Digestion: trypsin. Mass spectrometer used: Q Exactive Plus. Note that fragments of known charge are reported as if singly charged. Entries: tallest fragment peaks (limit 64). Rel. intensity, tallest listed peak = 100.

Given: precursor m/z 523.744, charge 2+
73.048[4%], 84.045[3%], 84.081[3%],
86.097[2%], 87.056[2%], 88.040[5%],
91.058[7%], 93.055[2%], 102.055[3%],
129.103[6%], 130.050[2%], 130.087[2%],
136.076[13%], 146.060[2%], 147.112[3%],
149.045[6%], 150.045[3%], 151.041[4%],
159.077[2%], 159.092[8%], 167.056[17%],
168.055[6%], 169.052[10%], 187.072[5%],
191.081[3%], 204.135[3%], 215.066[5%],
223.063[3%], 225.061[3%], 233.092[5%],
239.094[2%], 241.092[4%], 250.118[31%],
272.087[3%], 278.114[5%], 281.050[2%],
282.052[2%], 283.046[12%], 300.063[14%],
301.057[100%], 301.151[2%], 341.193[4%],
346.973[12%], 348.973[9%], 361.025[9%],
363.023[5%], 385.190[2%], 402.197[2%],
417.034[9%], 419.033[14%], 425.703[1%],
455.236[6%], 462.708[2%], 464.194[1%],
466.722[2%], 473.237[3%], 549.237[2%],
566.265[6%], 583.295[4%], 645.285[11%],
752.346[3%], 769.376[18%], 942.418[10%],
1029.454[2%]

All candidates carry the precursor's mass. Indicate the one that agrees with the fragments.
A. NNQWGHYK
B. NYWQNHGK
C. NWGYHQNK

B; NYWQNHGK.

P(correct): 0.99
Matched peaks: 147.112 -> y1; 204.135 -> y2; 341.193 -> y3; 455.236 -> y4; 583.295 -> y5; 769.376 -> y6; 385.190 -> y6²⁺; 466.722 -> y7²⁺; 278.114 -> b2; 464.194 -> b3; 129.103 -> y1-H2O; 130.087 -> y1-NH3; 566.265 -> y5-NH3; 752.346 -> y6-NH3; 87.056 -> a1; 250.118 -> a2; 84.045 -> immonium Q-NH3; 84.081 -> immonium K-NH3; 136.076 -> immonium Y; 159.092 -> immonium W